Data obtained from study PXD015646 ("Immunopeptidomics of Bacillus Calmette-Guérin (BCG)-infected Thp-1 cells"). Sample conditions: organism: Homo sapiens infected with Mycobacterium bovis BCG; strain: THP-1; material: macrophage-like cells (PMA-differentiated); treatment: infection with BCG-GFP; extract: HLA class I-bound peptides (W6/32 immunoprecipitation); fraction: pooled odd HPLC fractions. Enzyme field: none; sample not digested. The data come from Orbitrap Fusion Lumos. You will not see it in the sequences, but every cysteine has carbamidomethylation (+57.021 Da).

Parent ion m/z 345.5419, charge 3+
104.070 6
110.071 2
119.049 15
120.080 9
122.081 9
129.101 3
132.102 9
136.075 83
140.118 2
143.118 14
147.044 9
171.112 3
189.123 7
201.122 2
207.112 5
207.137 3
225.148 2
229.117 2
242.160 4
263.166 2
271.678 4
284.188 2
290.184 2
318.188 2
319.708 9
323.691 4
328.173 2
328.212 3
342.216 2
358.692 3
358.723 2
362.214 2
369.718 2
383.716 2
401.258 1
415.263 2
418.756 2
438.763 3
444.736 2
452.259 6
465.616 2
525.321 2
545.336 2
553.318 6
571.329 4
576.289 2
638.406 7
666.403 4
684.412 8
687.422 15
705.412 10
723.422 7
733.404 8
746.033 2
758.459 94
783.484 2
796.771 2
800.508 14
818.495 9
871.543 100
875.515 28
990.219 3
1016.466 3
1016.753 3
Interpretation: YAVRRSLGL, secure
Modifications: none
Formula: C46H79N15O12
Calculated mass: 1033.6033 Da
Precursor error: +0.6 ppm
Matched intensity: 46%
Backbone bonds with an ion: 7 of 8
Source protein: Ankyrin repeat and SOCS box protein 8 (ASB8, Q9H765)
Residues: 256-264
Precursor neutral mass: 1033.604 Da
Residues the ladder does not order: V3-R4
Identified fragments: 132.102 y1 | 136.075 imm(Y) | 171.112 y2-H2O | 189.123 y2 | 201.122 int SL | 207.112 a2 | 323.691 b5++ | 342.216 y6-H2O++ | 358.692 b6-NH3++ | 452.259 b8++ | 545.336 y5 | 684.412 y6-NH3 | 705.412 a6 | 733.404 b6 | 783.484 y7-NH3 | 800.508 y7 | 871.543 y8